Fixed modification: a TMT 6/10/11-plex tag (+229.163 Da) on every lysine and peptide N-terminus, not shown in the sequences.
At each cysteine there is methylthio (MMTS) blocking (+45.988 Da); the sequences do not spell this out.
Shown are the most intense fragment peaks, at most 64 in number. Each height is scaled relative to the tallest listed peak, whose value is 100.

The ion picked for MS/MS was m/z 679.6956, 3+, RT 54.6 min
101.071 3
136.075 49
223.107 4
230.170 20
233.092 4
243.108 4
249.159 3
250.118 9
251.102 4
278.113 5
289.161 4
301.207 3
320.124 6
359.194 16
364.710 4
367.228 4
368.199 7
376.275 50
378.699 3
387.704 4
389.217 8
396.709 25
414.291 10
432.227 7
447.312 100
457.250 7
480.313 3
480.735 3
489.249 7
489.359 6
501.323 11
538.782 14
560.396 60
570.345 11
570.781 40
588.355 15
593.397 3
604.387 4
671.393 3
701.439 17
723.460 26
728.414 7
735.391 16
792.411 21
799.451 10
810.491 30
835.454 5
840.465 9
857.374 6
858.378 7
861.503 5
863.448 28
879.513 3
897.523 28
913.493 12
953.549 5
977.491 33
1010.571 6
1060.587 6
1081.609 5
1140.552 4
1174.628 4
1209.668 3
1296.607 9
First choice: ALSSM(+15.99)GANYSSYLAK
Confidence: high
Formula: C84[13C]8H147N19[15N]2O28S
Intensity explained: 72%
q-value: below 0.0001
From protein: Troponin T, fast skeletal muscle (Tnnt3, Q9QZ47)
Protein positions: 160-174
Protein's organism: Mus musculus
Order taken from the database: none
Assigned peaks: 136.075 (immonium Y); 223.107 (internal YS-CO); 230.170 (intact tag); 233.092 (internal YS-H2O); 243.108 (internal GAN); 250.118 (internal NY-CO); 251.102 (internal YS); 278.113 (internal NY); 301.207 (b1); 376.275 (y1); 414.291 (b2); 447.312 (y2); 501.323 (b3); 560.396 (y3); 570.345 (b4-H2O); 588.355 (b4); 671.393 (b5-CH4SO); 723.460 (y4); 728.414 (b6-CH4SO); 735.391 (b5); 792.411 (b6); 799.451 (b7-CH4SO); 810.491 (y5); 835.454 (a7); 863.448 (b7); 879.513 (y6-H2O); 897.523 (y6); 913.493 (b8-CH4SO); 977.491 (b8); 1060.587 (y7); 1140.552 (b9); 1174.628 (y8); 1296.607 (b11-H2O)

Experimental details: Origin (species): Mus musculus. Recorded for this sample: strain: C57BL/6J; material: quadriceps muscle; extract: TiO2 phosphopeptide enrichment (acetyl-lysine flow-through); sex: female; mixed groups: young, aged, aged + Corylin, pooled reference. Proteolytic enzyme: trypsin. MS used: Orbitrap Fusion Lumos.